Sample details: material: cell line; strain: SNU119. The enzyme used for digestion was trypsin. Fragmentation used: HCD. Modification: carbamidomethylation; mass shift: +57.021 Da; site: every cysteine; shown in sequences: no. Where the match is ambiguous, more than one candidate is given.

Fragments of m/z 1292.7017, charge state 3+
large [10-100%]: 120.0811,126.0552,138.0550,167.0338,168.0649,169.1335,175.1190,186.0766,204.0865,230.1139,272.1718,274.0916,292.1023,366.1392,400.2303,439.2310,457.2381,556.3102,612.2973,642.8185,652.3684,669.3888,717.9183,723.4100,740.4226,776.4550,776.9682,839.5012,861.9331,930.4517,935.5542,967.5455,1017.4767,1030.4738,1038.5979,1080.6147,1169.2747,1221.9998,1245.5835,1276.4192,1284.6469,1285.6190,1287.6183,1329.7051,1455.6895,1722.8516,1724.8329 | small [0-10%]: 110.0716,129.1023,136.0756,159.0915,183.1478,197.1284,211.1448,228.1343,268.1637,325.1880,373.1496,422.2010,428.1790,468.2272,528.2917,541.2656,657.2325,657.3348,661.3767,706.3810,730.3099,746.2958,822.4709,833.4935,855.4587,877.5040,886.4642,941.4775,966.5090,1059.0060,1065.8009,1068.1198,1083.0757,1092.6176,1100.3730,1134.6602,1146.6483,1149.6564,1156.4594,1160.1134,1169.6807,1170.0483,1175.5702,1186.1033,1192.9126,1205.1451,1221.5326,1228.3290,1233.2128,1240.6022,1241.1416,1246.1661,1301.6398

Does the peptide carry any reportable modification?
Modifications to report: none.

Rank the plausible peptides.
TQINVLAVQAITSLVLSAMTVPVAGNPAVSCLEQQPR, 99%

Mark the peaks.
175.1190 is y1+; 272.1718 is y2+; 400.2303 is y3+; 528.2917 is y4+; 657.3348 is y5+; 930.4517 is y7+; 1017.4767 is y8+; 1284.6469 is y11+; 642.8185 is y11++; 1455.6895 is y13+; 1722.8516 is y16+; 861.9331 is y16++; 230.1139 is b2+; 457.2381 is b4+; 556.3102 is b5+; 669.3888 is b6+; 740.4226 is b7+; 839.5012 is b8+; 967.5455 is b9+; 1038.5979 is b10+; 325.1880 is b3-H2O+; 439.2310 is b4-H2O+; 652.3684 is b6-NH3+; 723.4100 is b7-NH3+; 822.4709 is b8-NH3+; 1134.6602 is b11-NH3+; 169.1335 is VP-CO internal; 197.1284 is VP internal; 228.1343 is IN internal; 268.1637 is PVA internal

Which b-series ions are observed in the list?
b2, b4, b5, b6, b7, b8, b9 and b10.